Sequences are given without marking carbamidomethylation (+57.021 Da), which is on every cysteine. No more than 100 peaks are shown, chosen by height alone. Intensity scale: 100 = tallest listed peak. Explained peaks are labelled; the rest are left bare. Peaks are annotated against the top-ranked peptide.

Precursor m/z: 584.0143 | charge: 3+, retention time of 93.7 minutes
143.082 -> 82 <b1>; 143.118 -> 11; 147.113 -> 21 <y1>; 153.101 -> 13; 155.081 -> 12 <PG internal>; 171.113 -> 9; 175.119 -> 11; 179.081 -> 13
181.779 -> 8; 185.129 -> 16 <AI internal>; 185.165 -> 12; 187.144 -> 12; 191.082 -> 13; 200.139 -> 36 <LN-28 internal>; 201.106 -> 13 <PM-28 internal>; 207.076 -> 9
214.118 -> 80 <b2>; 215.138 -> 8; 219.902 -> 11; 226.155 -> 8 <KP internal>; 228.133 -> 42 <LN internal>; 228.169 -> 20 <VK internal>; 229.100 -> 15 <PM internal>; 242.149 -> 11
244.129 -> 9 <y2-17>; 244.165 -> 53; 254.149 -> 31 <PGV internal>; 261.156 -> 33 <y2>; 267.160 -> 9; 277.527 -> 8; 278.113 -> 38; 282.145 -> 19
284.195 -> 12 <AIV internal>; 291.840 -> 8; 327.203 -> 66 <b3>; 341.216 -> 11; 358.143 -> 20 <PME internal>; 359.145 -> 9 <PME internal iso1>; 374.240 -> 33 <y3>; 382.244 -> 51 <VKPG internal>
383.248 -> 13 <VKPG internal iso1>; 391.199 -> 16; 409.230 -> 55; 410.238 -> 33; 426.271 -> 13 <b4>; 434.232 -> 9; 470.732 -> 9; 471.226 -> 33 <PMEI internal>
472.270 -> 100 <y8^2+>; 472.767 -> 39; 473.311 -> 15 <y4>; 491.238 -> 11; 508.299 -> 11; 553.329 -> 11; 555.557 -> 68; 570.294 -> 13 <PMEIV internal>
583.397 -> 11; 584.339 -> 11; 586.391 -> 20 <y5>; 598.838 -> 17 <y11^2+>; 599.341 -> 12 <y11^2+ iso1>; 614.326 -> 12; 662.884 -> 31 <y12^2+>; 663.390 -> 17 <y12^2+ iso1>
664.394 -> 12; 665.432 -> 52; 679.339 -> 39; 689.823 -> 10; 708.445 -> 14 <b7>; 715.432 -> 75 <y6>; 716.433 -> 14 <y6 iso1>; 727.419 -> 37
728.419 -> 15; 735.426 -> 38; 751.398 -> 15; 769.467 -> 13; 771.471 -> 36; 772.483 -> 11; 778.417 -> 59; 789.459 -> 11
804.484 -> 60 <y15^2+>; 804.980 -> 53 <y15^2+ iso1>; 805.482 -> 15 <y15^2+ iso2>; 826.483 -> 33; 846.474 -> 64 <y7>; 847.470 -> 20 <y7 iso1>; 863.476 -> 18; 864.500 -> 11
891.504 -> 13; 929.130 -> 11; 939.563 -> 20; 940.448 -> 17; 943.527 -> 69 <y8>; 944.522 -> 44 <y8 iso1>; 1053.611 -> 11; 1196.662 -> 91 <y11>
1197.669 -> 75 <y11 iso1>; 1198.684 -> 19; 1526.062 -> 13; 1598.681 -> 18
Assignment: [Carbamyl]-VAIVKPGVPMEIVLNK [99%]
Molecular formula: C80H140N20O21S; Monoisotopic mass: 1749.0223 Da; Mass error: -0.7 ppm; Taxon: Homo sapiens; Measured neutral mass: 1749.021 Da; Order taken from the database: P6-G7

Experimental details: The specimen is from Homo sapiens. Conditions of this sample: strain: NB4; material: cells; medium: RPMI-1640; method: label-free nanoLC-MS/MS, Q Exactive, Top10 HCD. Protein digestion was performed with trypsin. For these spectra the fragmentation method was HCD.